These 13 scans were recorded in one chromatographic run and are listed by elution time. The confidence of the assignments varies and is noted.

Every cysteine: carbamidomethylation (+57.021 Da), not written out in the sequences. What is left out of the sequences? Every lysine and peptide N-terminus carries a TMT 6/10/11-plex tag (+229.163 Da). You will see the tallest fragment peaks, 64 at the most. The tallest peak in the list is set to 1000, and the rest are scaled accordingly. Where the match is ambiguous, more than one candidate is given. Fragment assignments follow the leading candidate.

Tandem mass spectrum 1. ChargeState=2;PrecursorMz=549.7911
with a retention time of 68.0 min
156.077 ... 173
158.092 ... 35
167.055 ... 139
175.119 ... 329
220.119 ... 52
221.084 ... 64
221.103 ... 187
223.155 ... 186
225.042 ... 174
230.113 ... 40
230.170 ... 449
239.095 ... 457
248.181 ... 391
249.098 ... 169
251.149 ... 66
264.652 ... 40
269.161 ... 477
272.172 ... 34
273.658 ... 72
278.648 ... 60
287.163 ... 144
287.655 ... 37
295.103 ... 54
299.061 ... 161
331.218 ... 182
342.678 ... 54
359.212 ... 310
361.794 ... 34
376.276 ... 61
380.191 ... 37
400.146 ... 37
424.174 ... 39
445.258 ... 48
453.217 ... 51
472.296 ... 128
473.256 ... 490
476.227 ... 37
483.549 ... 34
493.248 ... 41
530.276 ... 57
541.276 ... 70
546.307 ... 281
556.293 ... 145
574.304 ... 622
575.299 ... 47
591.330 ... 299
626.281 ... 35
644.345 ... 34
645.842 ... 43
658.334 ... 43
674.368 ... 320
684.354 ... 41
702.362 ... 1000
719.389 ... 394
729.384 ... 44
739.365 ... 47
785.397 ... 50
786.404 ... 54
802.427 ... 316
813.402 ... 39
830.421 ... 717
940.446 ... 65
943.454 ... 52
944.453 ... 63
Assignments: 175.119 [y1 +R] | 626.281 [y5] | 739.365 [y6 +L] | 359.212 [b1 +E] | 472.296 [b2 +L] | 729.384 [b4 +PC] | 786.404 [b5 +G] | 158.092 [y1-NH3] | 331.218 [a1] | 230.170 [tag ion]
Peptide matches:
#1 ELPCGHR isolated at M+1 | 60%
#2 other | 40%
Precursor neutral mass: 1097.568 Da (M+1 peak)

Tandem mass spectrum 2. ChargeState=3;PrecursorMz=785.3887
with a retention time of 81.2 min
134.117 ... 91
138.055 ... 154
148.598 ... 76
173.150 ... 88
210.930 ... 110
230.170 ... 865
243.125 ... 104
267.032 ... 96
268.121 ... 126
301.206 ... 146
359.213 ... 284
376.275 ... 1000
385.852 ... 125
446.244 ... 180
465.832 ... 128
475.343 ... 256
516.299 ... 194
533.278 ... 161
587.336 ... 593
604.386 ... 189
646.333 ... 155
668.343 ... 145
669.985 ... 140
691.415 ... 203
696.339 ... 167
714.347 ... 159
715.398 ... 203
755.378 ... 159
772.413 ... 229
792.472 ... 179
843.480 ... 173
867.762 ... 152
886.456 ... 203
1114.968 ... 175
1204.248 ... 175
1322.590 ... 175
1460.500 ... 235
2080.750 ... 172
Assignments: 376.275 [y1 +K] | 475.343 [y2 +V] | 604.386 [y3 +E] | 691.415 [y4 +S] | 792.472 [y5 +T] | 301.206 [b1 +A] | 516.299 [b4 +AGS] | 587.336 [b5 +A] | 715.398 [b6 +Q] | 772.413 [b7 +G] | 886.456 [b8 +N] | 230.170 [tag ion]
Peptide matches:
#1 AAGSAQGNNQACN[+0.9840]STSEVK isolated at M+1 | 35%
#2 AAGSAQGNN[+0.9840]QACNSTSEVK isolated at M+1 | 35%
#3 AAGSAQGNNQ[+0.9840]ACNSTSEVK isolated at M+1 | 15%
#4 AAGSAQGNNQACNSTSEVK isolated at M+2 | 5%
Taxon: Homo sapiens; Precursor neutral mass: 2353.144 Da (M+1 peak)

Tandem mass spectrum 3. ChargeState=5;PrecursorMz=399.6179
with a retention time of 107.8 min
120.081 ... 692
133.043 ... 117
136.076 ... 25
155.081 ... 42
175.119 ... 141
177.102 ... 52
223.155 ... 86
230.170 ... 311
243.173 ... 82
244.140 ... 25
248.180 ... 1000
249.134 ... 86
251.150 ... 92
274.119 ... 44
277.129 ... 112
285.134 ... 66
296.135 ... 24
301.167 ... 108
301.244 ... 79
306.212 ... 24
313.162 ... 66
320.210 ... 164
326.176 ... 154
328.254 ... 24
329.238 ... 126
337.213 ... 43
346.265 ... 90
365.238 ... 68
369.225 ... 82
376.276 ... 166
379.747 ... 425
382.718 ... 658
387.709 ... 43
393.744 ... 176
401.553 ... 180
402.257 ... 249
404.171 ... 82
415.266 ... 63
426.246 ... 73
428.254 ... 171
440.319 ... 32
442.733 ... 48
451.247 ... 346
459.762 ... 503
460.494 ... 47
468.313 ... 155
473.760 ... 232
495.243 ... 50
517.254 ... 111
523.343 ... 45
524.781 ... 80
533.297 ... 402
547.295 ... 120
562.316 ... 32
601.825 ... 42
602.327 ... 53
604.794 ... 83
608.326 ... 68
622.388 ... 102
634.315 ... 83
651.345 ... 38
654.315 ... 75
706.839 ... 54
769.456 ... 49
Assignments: 175.119 [y1 +R] | 402.257 [y3 +RA] | 329.238 [b1 +V] | 243.173 [b2++ +R] | 320.210 [b4++ +PG] | 393.744 [b5++ +F] | 473.760 [b6++ +C] | 547.295 [b7++ +F] | 468.313 [b2-NH3] | 622.388 [b4-NH3] | 769.456 [b5-NH3] | 301.244 [a1] | 404.171 [int(CSR)] | 517.254 [int(LCSR)] | 120.081 [imm. F] | 133.043 [imm. C(cam)] | 230.170 [tag ion]
Peptide matches:
#1 VRPGFCFHLCSRAR isolated at M+2 | 90%
Molecular formula: C84[13C]4H139N28[15N]O20S2; Cleavages seen: 8 of 13; Taxon: Homo sapiens; Precursor neutral mass: 1993.053 Da (M+2 peak)

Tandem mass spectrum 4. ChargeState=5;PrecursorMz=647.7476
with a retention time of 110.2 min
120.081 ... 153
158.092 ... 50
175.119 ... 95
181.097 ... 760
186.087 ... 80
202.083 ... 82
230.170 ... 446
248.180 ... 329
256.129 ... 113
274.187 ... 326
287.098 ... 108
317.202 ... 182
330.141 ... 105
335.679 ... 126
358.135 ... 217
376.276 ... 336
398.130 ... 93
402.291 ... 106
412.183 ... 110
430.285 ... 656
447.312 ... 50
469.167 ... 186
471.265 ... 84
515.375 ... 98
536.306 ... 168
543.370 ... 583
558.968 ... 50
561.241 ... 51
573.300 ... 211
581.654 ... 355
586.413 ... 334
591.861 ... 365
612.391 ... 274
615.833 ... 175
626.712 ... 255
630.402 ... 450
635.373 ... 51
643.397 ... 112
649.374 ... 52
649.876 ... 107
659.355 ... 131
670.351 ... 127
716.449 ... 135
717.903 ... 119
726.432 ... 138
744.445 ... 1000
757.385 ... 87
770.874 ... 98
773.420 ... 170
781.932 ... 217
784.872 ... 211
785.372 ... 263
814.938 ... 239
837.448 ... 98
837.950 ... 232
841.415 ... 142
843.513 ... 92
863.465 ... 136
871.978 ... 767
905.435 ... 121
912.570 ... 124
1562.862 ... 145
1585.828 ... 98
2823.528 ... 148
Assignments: 376.276 [y1 +K] | 586.413 [y3 +PL] | 912.570 [y6 +PTQ] | 591.861 [y8++ +NR] | 649.374 [y9++ +N[+0.9840]] | 717.903 [y10++ +H] | 1562.862 [y11 +Q] | 781.932 [y11++] | 317.202 [b1 +S] | 430.285 [b2 +L] | 543.370 [b3 +L] | 630.402 [b4 +S] | 744.445 [b5 +N] | 843.513 [b6 +V] | 773.420 [y11-NH3++] | 612.391 [b4-H2O] | 726.432 [b5-H2O] | 402.291 [a2] | 515.375 [a3] | 716.449 [a5] | 158.092 [int(NA-CO)] | 186.087 [int(NA)] | 202.083 [int(SN)] | 287.098 [int(GDN)] | 358.135 [int(GDNA)] | 230.170 [tag ion]
Peptide matches:
#1 SLLSNVEGDNAVPM[+15.9949]QHN[+0.9840]NRPTQPLK | 75%
#2 SLLSNVEGDNAVPM[+15.9949]QHNN[+0.9840]RPTQPLK | 10%
#3 SLLSNVEGDNAVP[+15.9949]MQHN[+0.9840]NRPTQPLK | 10%
Taxon: Homo sapiens; Precursor neutral mass: 3233.702 Da

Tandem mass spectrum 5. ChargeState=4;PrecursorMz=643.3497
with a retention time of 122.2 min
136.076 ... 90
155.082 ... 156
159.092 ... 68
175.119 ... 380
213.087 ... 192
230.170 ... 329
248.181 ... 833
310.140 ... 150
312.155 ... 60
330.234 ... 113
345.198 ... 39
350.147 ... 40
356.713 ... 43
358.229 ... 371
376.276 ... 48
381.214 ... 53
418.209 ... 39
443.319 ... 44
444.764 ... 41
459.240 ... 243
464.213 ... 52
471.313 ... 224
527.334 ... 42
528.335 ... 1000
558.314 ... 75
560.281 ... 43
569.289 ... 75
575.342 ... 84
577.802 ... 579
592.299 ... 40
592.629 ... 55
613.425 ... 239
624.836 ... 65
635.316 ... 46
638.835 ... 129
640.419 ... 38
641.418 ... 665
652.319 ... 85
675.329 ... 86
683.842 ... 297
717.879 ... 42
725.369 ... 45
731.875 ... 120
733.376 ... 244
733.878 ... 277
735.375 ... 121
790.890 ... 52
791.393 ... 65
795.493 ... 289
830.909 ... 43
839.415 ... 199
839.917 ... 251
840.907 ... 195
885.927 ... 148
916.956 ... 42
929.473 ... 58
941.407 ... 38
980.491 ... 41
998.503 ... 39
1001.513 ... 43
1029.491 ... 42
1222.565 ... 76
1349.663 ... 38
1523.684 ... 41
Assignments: 175.119 [y1 +R] | 575.342 [y4 +PFR] | 577.802 [y9++] | 635.316 [y10++ +D] | 683.842 [y11++ +P] | 733.376 [y12++ +V] | 790.890 [y13++ +D] | 839.415 [y14++ +P] | 592.299 [y15+++ +P] | 358.229 [b1 +Q] | 471.313 [b2 +L] | 528.335 [b3 +G] | 641.418 [b4 +L] | 795.493 [b6 +PG] | 558.314 [y4-NH3] | 569.289 [y9-NH3++] | 675.329 [y11-NH3++] | 830.909 [y14-NH3++] | 330.234 [a1] | 443.319 [a2] | 613.425 [a4] | 638.835 [precursor-NH3++++] | 155.082 [int(PG)] | 213.087 [int(PD)] | 310.140 [int(PPD)] | 312.155 [int(PDV)] | 350.147 [int(PDH)] | 464.213 [int(PGPPD)] | 136.076 [imm. Y] | 230.170 [tag ion] | 592.629 [y15+++ isotope] | 733.878 [y12++ isotope] | 791.393 [y13++ isotope] | 839.917 [y14++ isotope]
Peptide matches:
#1 QLGLPGPPDVPDHAAYHPFRR isolated at M+1 | 99%
Molecular formula: C115[13C]4H178N33[15N]O30; Cleavages seen: 13 of 20; Taxon: Homo sapiens; Precursor neutral mass: 2569.370 Da (M+1 peak)

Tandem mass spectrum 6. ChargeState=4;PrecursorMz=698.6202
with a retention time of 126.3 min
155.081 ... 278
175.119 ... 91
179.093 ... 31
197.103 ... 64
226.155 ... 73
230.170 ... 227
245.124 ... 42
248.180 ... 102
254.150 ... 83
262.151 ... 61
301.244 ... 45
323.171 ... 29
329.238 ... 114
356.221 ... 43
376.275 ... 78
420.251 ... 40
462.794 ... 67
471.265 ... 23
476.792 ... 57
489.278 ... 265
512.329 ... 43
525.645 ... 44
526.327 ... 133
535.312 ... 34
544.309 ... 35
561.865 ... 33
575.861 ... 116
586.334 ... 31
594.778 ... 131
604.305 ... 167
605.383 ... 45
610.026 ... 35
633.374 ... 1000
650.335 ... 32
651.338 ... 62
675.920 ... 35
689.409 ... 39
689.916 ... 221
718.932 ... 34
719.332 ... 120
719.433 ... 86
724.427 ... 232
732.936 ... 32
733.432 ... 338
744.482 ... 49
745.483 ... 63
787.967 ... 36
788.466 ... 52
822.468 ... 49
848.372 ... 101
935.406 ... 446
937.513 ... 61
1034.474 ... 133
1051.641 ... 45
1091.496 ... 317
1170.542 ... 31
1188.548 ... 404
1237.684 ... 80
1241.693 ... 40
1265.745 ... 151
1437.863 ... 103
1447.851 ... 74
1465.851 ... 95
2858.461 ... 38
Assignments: 175.119 [y1 +R] | 262.151 [y2 +S] | 489.278 [y4 +QV] | 604.305 [y5 +D] | 719.332 [y6 +D] | 848.372 [y7 +E] | 935.406 [y8 +S] | 1034.474 [y9 +V] | 1091.496 [y10 +G] | 1188.548 [y11 +P] | 594.778 [y11++] | 329.238 [b1 +V] | 356.221 [b4++ +PRE] | 420.251 [b5++ +Q] | 476.792 [b6++ +I] | 1051.641 [b7 +V] | 526.327 [b7++] | 575.861 [b8++ +V] | 1265.745 [b9 +D] | 633.374 [b9++] | 689.916 [b10++ +L] | 1465.851 [b11 +S] | 733.432 [b11++] | 586.334 [b14+++ +HPG] | 245.124 [y2-NH3] | 471.265 [y4-H2O] | 1170.542 [y11-H2O] | 822.468 [b5-NH3] | 1447.851 [b11-H2O] | 724.427 [b11-H2O++] | 301.244 [a1] | 1437.863 [a11] | 155.081 [int(PG)] | 254.150 [int(PGV)] | 230.170 [tag ion]
Peptide matches:
#1 VPREQIVVDLSHPGVSEDDQVSR isolated at M+1 | 99%
Molecular formula: C116[13C]4H197N34[15N]O41; Cleavages seen: 19 of 22; Taxon: Homo sapiens; Precursor neutral mass: 2790.452 Da (M+1 peak)

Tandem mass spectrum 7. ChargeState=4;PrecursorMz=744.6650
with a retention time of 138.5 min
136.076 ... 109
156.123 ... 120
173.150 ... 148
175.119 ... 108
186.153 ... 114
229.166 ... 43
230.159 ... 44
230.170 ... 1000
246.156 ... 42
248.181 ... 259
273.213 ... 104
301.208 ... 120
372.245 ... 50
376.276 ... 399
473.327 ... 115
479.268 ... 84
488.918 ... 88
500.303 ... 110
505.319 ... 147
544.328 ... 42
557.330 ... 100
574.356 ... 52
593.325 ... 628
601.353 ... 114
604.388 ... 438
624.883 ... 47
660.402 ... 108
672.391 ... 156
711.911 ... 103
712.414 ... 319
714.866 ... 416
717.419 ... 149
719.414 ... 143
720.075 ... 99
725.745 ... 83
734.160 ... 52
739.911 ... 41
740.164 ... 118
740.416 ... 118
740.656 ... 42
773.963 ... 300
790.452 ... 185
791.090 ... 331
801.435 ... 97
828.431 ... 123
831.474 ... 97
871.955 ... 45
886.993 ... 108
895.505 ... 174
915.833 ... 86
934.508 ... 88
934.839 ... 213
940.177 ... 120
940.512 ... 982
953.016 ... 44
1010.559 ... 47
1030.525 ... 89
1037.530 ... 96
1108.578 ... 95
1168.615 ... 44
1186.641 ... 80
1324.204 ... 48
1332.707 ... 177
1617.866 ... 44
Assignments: 376.276 [y1 +K] | 505.319 [y2 +E] | 604.388 [y3 +V] | 719.414 [y4 +D] | 790.452 [y5 +A] | 574.356 [y6++ +K] | 624.883 [y7++ +T] | 660.402 [y8++ +A] | 717.419 [y9++ +N] | 773.963 [y10++ +I] | 831.474 [y11++ +D] | 895.505 [y12++ +Q] | 953.016 [y13++ +D] | 301.208 [b1 +A] | 372.245 [b2 +A] | 500.303 [b3 +Q] | 601.353 [b4 +T] | 672.391 [b5 +A] | 801.435 [b6 +E] | 479.268 [b7++ +R] | 593.325 [b9++ +LD] | 714.866 [b11++ +QD] | 828.431 [b13++ +IN] | 791.090 [b18+++] | 886.993 [y12-NH3++] | 940.512 [b7-NH3] | 1168.615 [b9-NH3] | 273.213 [a1] | 739.911 [precursor-H2O++++] | 740.164 [precursor-NH3++++] | 544.328 [int(KAD)] | 230.170 [tag ion] | 740.416 [precursor-NH3++++ isotope]
Peptide matches:
#1 AAQTAERLDQDINATKADVEK isolated at M+1 | 99%
Molecular formula: C118[13C]12H219N32[15N]3O43; Cleavages seen: 20 of 20; Taxon: Homo sapiens; Precursor neutral mass: 2974.631 Da (M+1 peak)

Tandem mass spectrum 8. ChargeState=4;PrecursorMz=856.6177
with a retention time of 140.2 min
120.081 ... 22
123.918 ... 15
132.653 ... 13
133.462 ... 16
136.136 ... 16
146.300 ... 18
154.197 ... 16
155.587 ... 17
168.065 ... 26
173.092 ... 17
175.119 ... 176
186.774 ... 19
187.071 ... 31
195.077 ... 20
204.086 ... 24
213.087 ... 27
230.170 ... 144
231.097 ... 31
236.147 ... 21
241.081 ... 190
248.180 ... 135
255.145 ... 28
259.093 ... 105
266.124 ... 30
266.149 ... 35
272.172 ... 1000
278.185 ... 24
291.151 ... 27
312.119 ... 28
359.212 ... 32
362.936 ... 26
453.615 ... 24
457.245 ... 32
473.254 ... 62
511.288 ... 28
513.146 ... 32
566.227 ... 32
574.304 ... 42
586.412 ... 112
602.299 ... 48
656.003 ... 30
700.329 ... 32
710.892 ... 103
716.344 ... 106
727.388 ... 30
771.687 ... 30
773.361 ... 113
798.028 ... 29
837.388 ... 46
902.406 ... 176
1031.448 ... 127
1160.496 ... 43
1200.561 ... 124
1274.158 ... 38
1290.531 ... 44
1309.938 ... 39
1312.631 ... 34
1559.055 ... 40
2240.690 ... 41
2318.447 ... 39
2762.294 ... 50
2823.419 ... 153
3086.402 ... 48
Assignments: 175.119 [y1 +R] | 272.172 [y2 +P] | 700.329 [y6] | 837.388 [y7 +H] | 359.212 [b1 +E] | 473.254 [b2 +N] | 602.299 [b3 +E] | 716.344 [b4 +N] | 773.361 [b5 +G] | 902.406 [b6 +E] | 1031.448 [b7 +E] | 1160.496 [b8 +E] | 255.145 [y2-NH3] | 574.304 [a3] | 187.071 [int(GE)] | 213.087 [int(DP)] | 231.097 [int(EE-CO)] | 241.081 [int(EE-H2O)] | 259.093 [int(EE)] | 266.124 [int(HQ)] | 120.081 [imm. F] | 230.170 [tag ion]
Peptide matches:
#1 ENENGEEEEEEAEFGEEDLFHQQGDPR isolated at M+2 | 90%
Molecular formula: C139[13C]4H206N37[15N]O60; Cleavages seen: 12 of 26; Taxon: Homo sapiens; Precursor neutral mass: 3422.442 Da (M+2 peak)

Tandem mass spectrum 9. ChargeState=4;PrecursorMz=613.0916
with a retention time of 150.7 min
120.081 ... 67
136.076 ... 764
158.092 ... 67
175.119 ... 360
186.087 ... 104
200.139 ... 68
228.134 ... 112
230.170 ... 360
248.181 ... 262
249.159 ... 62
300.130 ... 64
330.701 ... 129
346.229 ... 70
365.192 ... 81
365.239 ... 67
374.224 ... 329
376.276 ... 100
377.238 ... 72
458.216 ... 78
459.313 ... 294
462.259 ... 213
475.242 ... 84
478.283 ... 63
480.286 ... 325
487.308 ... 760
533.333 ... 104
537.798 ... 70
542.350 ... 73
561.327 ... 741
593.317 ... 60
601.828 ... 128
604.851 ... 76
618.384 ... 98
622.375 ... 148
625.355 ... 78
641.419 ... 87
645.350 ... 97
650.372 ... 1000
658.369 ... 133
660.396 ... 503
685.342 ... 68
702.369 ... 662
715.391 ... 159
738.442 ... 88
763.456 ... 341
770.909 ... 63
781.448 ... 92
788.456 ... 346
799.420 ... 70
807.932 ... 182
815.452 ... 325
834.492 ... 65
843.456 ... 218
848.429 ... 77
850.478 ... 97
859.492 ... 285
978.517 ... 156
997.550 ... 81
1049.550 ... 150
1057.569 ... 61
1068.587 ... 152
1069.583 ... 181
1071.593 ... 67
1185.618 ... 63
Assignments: 175.119 [y1 +R] | 480.286 [y8++] | 537.798 [y9++ +D] | 601.828 [y10++ +Q] | 658.369 [y11++ +I] | 715.391 [y12++ +N] | 807.932 [y14++ +GQ] | 843.456 [y15++ +A] | 374.224 [b2 +GS] | 487.308 [b3 +I] | 650.372 [b4 +Y] | 763.456 [b5 +L] | 834.492 [b6 +A] | 158.092 [y1-NH3] | 1057.569 [y9-NH3] | 1185.618 [y10-NH3] | 593.317 [y10-NH3++] | 770.909 [y13-NH3++] | 799.420 [y14-NH3++] | 346.229 [a2] | 459.313 [a3] | 622.375 [a4] | 186.087 [int(GQ)] | 200.139 [int(NI-CO)] | 228.134 [int(NI)] | 300.130 [int(GQN)] | 136.076 [imm. Y] | 230.170 [tag ion]
Peptide matches:
#1 GSIYLAGQNIQDVSLESLRR isolated at M+1 | 99%
Molecular formula: C103[13C]4H179N30[15N]O34; Cleavages seen: 11 of 19; Taxon: Homo sapiens; Precursor neutral mass: 2448.337 Da (M+1 peak)

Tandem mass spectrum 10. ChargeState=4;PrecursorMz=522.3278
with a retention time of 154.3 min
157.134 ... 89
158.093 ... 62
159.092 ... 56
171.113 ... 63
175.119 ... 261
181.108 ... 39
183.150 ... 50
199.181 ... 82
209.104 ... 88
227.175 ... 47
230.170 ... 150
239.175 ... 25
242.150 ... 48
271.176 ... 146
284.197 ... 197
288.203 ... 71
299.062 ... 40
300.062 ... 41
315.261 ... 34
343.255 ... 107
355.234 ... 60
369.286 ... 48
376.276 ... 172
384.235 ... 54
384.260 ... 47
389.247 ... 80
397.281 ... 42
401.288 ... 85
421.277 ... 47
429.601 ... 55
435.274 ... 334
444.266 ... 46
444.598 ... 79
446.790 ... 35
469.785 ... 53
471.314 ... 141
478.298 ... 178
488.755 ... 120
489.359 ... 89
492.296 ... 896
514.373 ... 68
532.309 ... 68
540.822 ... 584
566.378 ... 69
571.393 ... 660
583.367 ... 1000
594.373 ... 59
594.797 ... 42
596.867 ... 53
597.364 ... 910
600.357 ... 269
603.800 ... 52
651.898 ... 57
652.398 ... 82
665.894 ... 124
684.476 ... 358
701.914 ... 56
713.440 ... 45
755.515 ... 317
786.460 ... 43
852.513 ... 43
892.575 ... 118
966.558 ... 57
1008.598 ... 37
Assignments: 175.119 [y1 +R] | 288.203 [y2 +I] | 401.288 [y3 +L] | 514.373 [y4 +L] | 571.393 [y5 +G] | 684.476 [y6 +I] | 755.515 [y7 +A] | 892.575 [y8 +H] | 446.790 [y8++] | 343.255 [b1 +L] | 471.314 [b2 +Q] | 600.357 [b3 +E] | 713.440 [b4 +I] | 435.274 [b5++ +R] | 492.296 [b6++ +N] | 540.822 [b7++ +P] | 597.364 [b8++ +I] | 665.894 [b9++ +H] | 444.266 [b9+++] | 786.460 [b12++ +AIG] | 158.093 [y1-NH3] | 271.176 [y2-NH3] | 384.260 [y3-NH3] | 852.513 [b5-NH3] | 966.558 [b6-NH3] | 532.309 [b7-NH3++] | 315.261 [a1] | 171.113 [int(IG)] | 181.108 [int(HA-CO)] | 199.181 [int(LL-CO)] | 209.104 [int(HA)] | 227.175 [int(LL)] | 242.150 [int(AIG)] | 284.197 [int(IGL)] | 355.234 [int(AIGL)] | 384.235 [int(IRN)] | 397.281 [int(IGLL)] | 230.170 [tag ion] | 444.598 [b9+++ isotope]
Peptide matches:
#1 LQEIRNPIHAIGLLIR isolated at M+1 | 99%
Molecular formula: C92[13C]4H166N27[15N]O23; Cleavages seen: 15 of 15; Taxon: Homo sapiens; Precursor neutral mass: 2085.282 Da (M+1 peak)

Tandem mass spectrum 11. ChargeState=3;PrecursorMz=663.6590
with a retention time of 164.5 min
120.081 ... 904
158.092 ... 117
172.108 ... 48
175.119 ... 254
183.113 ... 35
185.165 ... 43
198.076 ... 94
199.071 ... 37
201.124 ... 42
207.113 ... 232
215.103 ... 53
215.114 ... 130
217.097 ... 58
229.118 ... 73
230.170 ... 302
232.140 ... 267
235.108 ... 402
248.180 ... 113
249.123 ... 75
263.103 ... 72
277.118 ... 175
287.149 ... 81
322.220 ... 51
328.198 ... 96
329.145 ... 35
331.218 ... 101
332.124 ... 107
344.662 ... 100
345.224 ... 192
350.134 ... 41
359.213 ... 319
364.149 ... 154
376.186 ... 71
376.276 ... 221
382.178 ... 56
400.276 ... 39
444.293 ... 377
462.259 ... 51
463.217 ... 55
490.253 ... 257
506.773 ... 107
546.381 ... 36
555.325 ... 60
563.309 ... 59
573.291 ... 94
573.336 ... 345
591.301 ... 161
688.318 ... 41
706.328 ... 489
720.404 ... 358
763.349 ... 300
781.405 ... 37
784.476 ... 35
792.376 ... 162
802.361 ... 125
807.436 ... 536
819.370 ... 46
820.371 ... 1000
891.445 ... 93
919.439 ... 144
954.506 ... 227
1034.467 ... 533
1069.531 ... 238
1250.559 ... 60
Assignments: 175.119 [y1 +R] | 232.140 [y2 +G] | 345.224 [y3 +I] | 444.293 [y4 +V] | 573.336 [y5 +E] | 720.404 [y6 +F] | 807.436 [y7 +S] | 954.506 [y8 +F] | 1069.531 [y9 +D] | 359.213 [b1 +E] | 490.253 [b2 +M] | 591.301 [b3 +T] | 706.328 [b4 +D] | 763.349 [b5 +G] | 820.371 [b6 +G] | 919.439 [b7 +V] | 1034.467 [b8 +D] | 158.092 [y1-NH3] | 215.114 [y2-NH3] | 328.198 [y3-NH3] | 555.325 [y5-H2O] | 573.291 [b3-H2O] | 688.318 [b4-H2O] | 802.361 [b6-H2O] | 1250.559 [b10-H2O] | 331.218 [a1] | 462.259 [a2] | 563.309 [a3] | 792.376 [a6] | 891.445 [a7] | 201.124 [int(EV-CO)] | 207.113 [int(FS-CO)] | 215.103 [int(VD)] | 217.097 [int(FS-H2O)] | 229.118 [int(EV)] | 235.108 [int(FS)] | 249.123 [int(FE-CO)] | 263.103 [int(DF)] | 277.118 [int(FE)] | 329.145 [int(DGGV)] | 332.124 [int(DFS-H2O)] | 350.134 [int(DFS)] | 364.149 [int(SFE)] | 376.186 [int(FEV)] | 382.178 [int(FSF)] | 463.217 [int(SFEV)] | 120.081 [imm. F] | 230.170 [tag ion]
Peptide matches:
#1 EMTDGGVDFSFEVIGR isolated at M+1 | 99%
Molecular formula: C84[13C]4H135N20[15N]O29S; Cleavages seen: 15 of 15; Precursor neutral mass: 1987.955 Da (M+1 peak)

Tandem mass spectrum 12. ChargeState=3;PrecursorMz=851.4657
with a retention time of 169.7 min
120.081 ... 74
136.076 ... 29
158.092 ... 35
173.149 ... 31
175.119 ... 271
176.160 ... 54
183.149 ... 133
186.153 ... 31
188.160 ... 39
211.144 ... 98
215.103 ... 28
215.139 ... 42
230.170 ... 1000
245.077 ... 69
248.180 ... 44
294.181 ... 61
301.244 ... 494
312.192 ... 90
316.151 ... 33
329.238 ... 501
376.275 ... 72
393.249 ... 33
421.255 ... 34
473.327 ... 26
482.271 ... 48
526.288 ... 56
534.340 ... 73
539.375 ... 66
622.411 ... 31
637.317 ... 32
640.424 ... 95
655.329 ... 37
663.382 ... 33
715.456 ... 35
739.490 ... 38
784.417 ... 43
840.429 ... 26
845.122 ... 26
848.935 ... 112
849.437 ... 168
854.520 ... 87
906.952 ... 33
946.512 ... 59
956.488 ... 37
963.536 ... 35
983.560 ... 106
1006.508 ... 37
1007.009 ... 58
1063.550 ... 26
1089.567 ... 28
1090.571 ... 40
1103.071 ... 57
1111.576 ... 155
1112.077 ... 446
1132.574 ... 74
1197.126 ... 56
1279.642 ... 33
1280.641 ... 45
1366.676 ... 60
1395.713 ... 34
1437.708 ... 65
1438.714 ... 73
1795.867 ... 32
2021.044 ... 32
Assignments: 175.119 [y1 +R] | 421.255 [y3 +FV] | 534.340 [y4 +L] | 663.382 [y5 +E] | 963.536 [y8 +GSR] | 482.271 [y8++] | 784.417 [y14++] | 848.935 [y15++ +E] | 1006.508 [y18++ +TVD] | 1111.576 [y20++ +PL] | 329.238 [b1 +V] | 539.375 [b3 +PL] | 640.424 [b4 +T] | 739.490 [b5 +V] | 854.520 [b6 +D] | 983.560 [b7 +E] | 158.092 [y1-NH3] | 946.512 [y8-NH3] | 1132.574 [y10-NH3] | 1279.642 [y11-NH3] | 1366.676 [y12-NH3] | 1437.708 [y13-NH3] | 840.429 [y15-NH3++] | 1103.071 [y20-NH3++] | 622.411 [b4-H2O] | 301.244 [a1] | 845.122 [precursor-NH3+++] | 183.149 [int(PL-CO)] | 211.144 [int(PL)] | 215.103 [int(VD)] | 215.139 [int(LT)] | 245.077 [int(DE)] | 294.181 [int(PLT-H2O)] | 312.192 [int(PLT)] | 316.151 [int(TVD)] | 526.288 [int(PLTVD)] | 655.329 [int(PLTVDE)] | 120.081 [imm. F] | 230.170 [tag ion] | 849.437 [y15++ isotope] | 1007.009 [y18++ isotope] | 1112.077 [y20++ isotope] | 1280.641 [y11-NH3 isotope] | 1438.714 [y13-NH3 isotope]
Peptide matches:
#1 VPLTVDEIASFGEGSRELFVR isolated at M+2 | 99%
Molecular formula: C112[13C]4H185N28[15N]O35; Cleavages seen: 11 of 20; Taxon: Homo sapiens; Precursor neutral mass: 2551.375 Da (M+2 peak)

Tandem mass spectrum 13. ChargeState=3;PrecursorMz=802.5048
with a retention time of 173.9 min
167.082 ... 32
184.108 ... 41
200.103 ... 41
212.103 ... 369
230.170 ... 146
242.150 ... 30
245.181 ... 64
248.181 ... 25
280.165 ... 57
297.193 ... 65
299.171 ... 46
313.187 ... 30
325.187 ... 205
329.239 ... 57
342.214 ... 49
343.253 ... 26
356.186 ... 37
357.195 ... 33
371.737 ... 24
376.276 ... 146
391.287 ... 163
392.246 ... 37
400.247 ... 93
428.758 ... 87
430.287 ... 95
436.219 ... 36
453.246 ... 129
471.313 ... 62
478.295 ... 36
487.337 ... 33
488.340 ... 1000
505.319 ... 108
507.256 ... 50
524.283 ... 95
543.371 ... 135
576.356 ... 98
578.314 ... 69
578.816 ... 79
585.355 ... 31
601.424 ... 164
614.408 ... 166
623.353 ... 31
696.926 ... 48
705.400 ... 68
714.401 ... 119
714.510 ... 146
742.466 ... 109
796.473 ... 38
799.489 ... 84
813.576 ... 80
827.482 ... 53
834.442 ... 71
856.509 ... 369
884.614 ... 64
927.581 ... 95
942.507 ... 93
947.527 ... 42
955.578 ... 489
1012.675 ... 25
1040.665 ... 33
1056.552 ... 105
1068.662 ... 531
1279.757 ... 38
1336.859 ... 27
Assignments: no ion series assigned
Peptide matches: none found
Precursor neutral mass: 2404.493 Da

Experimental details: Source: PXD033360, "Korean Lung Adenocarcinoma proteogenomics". The sample was sourced from Homo sapiens. Experimental condition: material: lung tissue; clinical group: never-smoker lung adenocarcinoma without EGFR or ALK alteration; extract: tryptic peptides, high-pH reversed-phase fraction, global proteome; fraction: 3. Proteins were digested with trypsin. Recorded with HCD fragmentation (instrument: Q Exactive).